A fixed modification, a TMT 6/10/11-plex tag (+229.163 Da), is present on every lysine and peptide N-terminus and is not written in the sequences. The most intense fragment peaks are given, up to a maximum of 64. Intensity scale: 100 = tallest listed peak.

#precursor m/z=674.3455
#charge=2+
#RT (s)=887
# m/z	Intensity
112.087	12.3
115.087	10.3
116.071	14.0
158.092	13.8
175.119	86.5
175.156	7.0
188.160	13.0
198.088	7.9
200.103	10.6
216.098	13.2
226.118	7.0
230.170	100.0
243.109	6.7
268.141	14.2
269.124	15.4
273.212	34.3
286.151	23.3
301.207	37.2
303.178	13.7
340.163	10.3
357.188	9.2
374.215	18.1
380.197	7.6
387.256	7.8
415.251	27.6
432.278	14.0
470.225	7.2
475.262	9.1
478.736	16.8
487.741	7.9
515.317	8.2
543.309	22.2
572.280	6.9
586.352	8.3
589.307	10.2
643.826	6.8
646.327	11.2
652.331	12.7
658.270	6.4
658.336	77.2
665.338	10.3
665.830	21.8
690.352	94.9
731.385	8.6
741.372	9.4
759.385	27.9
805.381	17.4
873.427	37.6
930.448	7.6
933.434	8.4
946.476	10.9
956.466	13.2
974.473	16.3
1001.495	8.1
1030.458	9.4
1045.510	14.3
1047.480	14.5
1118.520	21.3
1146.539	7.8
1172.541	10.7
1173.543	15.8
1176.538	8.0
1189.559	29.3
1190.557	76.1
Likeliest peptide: ANQDTNTAQR
Estimated confidence: firm
Alternative assignments: none found
Modifications: only the fixed ones
Chemical formula: C50[13C]4H91N18[15N]O21
Calculated monoisotopic mass: 1346.6741 Da
Intensity explained: 70%
Bonds covered: 9 of 9
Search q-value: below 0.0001
Protein match: Ras GTPase-activating-like protein IQGAP3 (IQGAP3, Q86VI3)
Residues: 599-608
Annotation: 112.087 imm R-NH3; 158.092 y1-NH3+; 175.119 y1+; 198.088 TN-H2O internal; 200.103 AQ internal; 216.098 TN internal; 230.170 cleaved tag; 243.109 NQ internal; 273.212 a1+; 286.151 y2-NH3+; 301.207 b1+; 303.178 y2+; 357.188 y3-NH3+; 374.215 y3+; 387.256 a2+; 415.251 b2+; 475.262 y4+; 515.317 a3+; 543.309 b3+; 572.280 y5-NH3+; 589.307 y5+; 658.336 b4+; 665.338 precursor-H2O++; 665.830 precursor-NH3++; 690.352 y6+; 731.385 a5+; 741.372 b5-H2O+; 759.385 b5+; 805.381 y7+; 873.427 b6+; 933.434 y8+; 946.476 a7+; 956.466 b7-H2O+; 974.473 b7+; 1030.458 y9-NH3+; 1045.510 b8+; 1047.480 y9+

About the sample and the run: The sample was sourced from Homo sapiens. FASP trypsin digestion, 6-plex TMT labelling, HPLC peptide fractionation, TiO2 phosphopeptide enrichment; nano-LC (EASY-nLC 1000) C18 gradient with formic acid/acetonitrile, Orbitrap Exploris 480, DDA top-15 HCD. Proteins were digested with trypsin. These are HCD spectra.